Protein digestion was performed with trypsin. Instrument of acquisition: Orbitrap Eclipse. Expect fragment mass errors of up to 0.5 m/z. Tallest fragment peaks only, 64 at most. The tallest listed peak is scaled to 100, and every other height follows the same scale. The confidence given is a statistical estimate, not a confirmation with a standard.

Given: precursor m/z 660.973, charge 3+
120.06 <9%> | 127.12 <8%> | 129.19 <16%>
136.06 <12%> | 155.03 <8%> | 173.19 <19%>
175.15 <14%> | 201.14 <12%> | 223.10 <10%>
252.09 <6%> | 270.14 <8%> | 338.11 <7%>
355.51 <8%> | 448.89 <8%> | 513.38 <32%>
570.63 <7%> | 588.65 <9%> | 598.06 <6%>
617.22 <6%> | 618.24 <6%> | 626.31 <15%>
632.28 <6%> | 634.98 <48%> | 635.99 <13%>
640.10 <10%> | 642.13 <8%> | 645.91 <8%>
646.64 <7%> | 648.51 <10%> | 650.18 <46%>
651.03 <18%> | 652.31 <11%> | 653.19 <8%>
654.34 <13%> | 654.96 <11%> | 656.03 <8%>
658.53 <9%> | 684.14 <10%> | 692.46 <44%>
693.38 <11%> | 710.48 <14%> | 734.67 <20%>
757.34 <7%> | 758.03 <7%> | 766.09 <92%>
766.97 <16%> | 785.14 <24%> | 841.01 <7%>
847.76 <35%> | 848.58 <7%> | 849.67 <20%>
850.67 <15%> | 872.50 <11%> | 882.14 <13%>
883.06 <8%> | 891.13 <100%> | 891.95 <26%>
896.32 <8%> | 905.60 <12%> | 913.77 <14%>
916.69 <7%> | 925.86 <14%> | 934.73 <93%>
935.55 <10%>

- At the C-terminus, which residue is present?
  It is arginine (R).

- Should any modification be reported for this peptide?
  None.

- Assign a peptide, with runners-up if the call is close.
  LSSYFDQDEADEIHRR [very strong, 99%]

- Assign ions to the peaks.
  891.13 y14++; 934.73 y15++; 766.09 y12++; 634.98 y10++; 692.46 y11++; 847.76 y13++; 513.38 y8++; 173.19 a2; 710.48 y5; 175.15 y1; 201.14 b2; 136.06 immonium Y; 120.06 immonium F; 270.14 b3-H2O; 448.89 y7++; 896.32 y7

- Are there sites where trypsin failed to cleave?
  Missed cleavage count: 1; located after R15.